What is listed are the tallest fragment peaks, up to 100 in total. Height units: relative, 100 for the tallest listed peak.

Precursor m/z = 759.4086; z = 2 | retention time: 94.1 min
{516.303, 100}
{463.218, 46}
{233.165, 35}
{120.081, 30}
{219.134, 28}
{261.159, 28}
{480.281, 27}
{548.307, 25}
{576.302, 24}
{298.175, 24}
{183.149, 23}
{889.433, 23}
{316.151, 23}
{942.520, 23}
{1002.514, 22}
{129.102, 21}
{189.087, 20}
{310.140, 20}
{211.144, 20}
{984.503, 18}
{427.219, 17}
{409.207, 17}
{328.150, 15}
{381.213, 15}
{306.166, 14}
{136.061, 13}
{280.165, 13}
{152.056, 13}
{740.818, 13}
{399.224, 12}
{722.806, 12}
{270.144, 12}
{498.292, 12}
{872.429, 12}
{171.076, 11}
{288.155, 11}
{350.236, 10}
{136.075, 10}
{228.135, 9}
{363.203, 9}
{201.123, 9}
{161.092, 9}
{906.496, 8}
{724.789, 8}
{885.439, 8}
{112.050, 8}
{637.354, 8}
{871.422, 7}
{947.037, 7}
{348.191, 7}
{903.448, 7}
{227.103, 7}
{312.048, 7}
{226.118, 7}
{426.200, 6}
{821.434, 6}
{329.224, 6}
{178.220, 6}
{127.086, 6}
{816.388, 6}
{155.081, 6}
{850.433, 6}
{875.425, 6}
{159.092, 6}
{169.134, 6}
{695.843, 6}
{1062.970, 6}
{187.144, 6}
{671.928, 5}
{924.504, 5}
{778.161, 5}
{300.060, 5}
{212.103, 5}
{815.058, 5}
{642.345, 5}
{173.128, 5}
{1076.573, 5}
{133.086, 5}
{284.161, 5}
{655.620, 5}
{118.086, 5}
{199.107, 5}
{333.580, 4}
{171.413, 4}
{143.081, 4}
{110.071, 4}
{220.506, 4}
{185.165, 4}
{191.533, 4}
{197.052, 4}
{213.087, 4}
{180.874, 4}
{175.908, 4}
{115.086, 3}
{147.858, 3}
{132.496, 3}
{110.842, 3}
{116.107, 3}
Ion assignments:
516.30 y(5)
463.22 b(4)
233.17 a(2)
120.08 F immonium
219.13 y(2)
261.16 b(2)
548.31 a(5)
576.30 b(5)
298.18 internal TVP
316.15 internal LSD
942.52 y(9)
1002.51 b(9)
310.14 internal PET-H2O
984.50 b(9)-H2O
427.22 internal PETV
328.15 internal PET
306.17 y(3)
280.17 internal TVP-H2O
399.22 internal PLST
498.29 y(5)-H2O
288.16 y(3)-H2O
201.12 y(2)-H2O
885.44 b(8)-H2O
637.35 internal PETVPL
348.19 b(3)
903.45 b(8)
924.50 y(9)-H2O
118.09 y(1)
Top hit: FLSDIPETVPLSTV 99%
Modifications: none
Calculated monoisotopic mass: 1516.8025 Da
Bond coverage: 9 of 13
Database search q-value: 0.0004
Protein match: 3-ketoacyl-CoA thiolase, peroxisomal (ACAA1, P09110)
Location: 106-119
Neutral mass: 1516.803 Da
Residues whose order the peaks leave open: F1-L2, P6-T8, P10-L11

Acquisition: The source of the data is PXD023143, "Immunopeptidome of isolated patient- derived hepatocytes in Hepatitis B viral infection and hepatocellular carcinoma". Species: Homo sapiens. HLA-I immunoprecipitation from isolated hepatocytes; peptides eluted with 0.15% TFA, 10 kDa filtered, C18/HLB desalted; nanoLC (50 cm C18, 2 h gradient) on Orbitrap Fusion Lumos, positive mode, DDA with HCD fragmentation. Digestion protocol: none (no protease). Peptides were fragmented with HCD and the spectra were recorded on Orbitrap Fusion Lumos.